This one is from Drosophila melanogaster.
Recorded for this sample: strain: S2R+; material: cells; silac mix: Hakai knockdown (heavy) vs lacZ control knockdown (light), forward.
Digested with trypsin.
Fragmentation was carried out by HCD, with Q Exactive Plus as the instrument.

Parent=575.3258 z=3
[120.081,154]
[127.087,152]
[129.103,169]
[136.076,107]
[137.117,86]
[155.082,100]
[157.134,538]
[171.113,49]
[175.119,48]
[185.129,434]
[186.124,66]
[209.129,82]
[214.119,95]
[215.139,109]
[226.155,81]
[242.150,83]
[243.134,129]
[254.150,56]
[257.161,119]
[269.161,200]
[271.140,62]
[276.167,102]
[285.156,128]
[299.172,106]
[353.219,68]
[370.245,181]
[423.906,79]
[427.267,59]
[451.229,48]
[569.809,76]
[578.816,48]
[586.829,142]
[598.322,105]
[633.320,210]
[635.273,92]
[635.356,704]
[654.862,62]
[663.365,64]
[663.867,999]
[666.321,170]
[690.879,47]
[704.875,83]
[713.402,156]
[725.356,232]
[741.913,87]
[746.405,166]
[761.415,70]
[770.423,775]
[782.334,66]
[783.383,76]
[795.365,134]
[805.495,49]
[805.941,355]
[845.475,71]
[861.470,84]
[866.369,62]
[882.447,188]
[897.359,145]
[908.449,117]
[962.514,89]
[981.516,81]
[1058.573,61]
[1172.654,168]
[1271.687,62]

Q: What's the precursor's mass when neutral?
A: Evaluating 3 × (m/z − 1.00728) gives 1722.956 Da.

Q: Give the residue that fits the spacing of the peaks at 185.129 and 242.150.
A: Difference 57.021, in line with glycine (G) (residue mass 57.021).

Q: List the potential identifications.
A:
#1 LAGGVGPPLTK[+8.0142]PNSSAHL: confident

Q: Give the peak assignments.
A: 127.087: internal-GP-CO, 155.082: internal-GP, 157.134: a2, 185.129: b2, 214.119: y4^2, 215.139: internal-LT, 242.150: b3, 254.150: internal-VGP, 269.161: y2, 271.140: internal-GGVG, 285.156: internal-AGGV, 299.172: b4, 586.829: y11^2, 635.356: y12^2, 654.862: y13-H2O^2, 663.867: y13^2, 713.402: y14^2, 725.356: y7, 741.913: y15^2, 761.415: y16-H2O^2, 770.423: y16^2, 805.941: y17^2, 861.470: y8, 962.514: y9, 1058.573: y10-NH3, 1172.654: y11

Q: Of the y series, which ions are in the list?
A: y2, y4, y7, y8, y9, y11, y12, y13, y14, y15, y16 and y17.

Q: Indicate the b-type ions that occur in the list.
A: b2, b3 and b4.

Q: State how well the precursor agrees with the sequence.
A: The expected m/z is 575.3242, making the error +2.8 ppm.

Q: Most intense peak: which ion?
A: The ion observed at m/z 663.867 is y13^2. It represents the last 13 residues (GPPLTKPNSSAHL), charge 2+.